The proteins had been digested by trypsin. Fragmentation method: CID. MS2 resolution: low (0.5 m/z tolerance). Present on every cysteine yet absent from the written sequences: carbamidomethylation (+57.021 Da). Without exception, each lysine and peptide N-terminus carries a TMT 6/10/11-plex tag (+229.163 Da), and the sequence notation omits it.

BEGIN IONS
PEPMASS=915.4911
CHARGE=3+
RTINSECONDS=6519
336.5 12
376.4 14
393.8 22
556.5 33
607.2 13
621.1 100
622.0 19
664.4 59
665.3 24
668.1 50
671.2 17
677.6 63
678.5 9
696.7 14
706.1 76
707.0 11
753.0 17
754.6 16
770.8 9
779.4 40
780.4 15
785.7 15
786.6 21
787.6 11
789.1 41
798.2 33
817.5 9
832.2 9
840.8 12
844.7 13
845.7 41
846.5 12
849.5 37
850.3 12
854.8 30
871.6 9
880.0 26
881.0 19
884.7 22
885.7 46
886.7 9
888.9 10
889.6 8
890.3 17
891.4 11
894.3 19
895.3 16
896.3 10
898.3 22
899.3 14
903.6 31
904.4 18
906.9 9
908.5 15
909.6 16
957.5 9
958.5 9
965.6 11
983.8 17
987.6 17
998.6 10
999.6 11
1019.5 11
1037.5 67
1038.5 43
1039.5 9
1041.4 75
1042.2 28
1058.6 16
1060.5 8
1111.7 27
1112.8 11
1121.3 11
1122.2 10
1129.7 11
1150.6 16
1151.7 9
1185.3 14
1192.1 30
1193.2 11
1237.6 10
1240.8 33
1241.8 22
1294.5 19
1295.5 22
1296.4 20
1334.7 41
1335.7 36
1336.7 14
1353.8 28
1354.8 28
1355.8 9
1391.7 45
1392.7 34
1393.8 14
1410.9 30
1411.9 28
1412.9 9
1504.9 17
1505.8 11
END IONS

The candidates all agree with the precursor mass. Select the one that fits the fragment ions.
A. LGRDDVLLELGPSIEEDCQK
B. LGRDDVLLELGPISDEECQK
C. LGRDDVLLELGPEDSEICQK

A, sequence LGRDDVLLELGPSIEEDCQK.

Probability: 0.99
Matched peaks:
y1: 376.4
b5++: 393.8
b3 or b8++: 556.5
b9++: 621.1
y3: 664.4
y3 isotope: 665.3
y9++: 668.1
b10++: 677.6
y10++: 696.7
b11++: 706.1
y11++: 753.0
b12++: 754.6
y4: 779.4
y4 isotope: 780.4
b13-H2O++: 789.1
b13++: 798.2
y12++: 817.5
b14-H2O++: 845.7
b14++: 854.8
y5: 908.5
precursor-H2O+++: 909.6
b16++: 983.8
b7: 998.6
y6-H2O: 1019.5
y6: 1037.5
y6 isotope: 1038.5
b17++: 1041.4
b8: 1111.7
b8 isotope: 1112.8
b18++: 1121.3
y7: 1150.6
y7 isotope: 1151.7
b19++: 1185.3
y8: 1237.6
b9: 1240.8
b9 isotope: 1241.8
y9: 1334.7
y9 isotope: 1335.7
b10: 1353.8
b10 isotope: 1354.8
y10: 1391.7
y10 isotope: 1392.7
b11: 1410.9
b11 isotope: 1411.9
y11: 1504.9
y11 isotope: 1505.8